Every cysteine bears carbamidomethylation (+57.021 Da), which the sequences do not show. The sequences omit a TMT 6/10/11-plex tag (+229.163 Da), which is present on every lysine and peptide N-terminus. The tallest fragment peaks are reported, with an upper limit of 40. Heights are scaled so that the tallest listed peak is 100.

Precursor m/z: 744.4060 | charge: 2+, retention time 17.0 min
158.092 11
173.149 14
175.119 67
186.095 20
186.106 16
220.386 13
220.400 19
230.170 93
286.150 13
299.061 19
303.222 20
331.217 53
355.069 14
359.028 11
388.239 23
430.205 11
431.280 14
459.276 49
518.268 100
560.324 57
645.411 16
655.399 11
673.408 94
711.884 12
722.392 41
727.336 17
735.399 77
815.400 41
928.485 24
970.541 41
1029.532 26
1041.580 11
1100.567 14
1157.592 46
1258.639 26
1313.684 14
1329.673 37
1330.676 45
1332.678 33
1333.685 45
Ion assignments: 175.119 = y1 +R, 518.268 = y5, 815.400 = y8 +APE, 928.485 = y9 +L, 1029.532 = y10 +T, 1100.567 = y11 +A, 1157.592 = y12 +G, 331.217 = b1 +T, 388.239 = b2 +G, 459.276 = b3 +A, 560.324 = b4 +T, 673.408 = b5 +L, 970.541 = b8 +APE, 1041.580 = b9 +A, 1313.684 = b12 +GSQ, 158.092 = y1-NH3, 286.150 = y2-NH3, 430.205 = y4-NH3, 727.336 = y7-NH3, 655.399 = b5-H2O, 303.222 = a1, 431.280 = a3, 645.411 = a5, 735.399 = precursor-H2O^2, 230.170 = cleaved tag
Peptide: TGATLAPEAGSQR
Conf.: 99%
Next best: nothing close
Elemental formula: C59[13C]4H107N18[15N]O22; Theoretical neutral mass: 1486.7943 Da; Share of listed intensity explained: 72%; Backbone bonds with an ion: 8 of 12; Precursor neutral mass: 1486.797 Da

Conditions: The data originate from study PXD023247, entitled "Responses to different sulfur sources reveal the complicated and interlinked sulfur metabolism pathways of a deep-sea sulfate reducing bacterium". Taxon: Oceanidesulfovibrio marinus. Recorded for this sample: run type: fraction series; strain: CS1; material: cells. The digesting enzyme was trypsin. Mass spectrometer Q Exactive Plus, fragmentation HCD.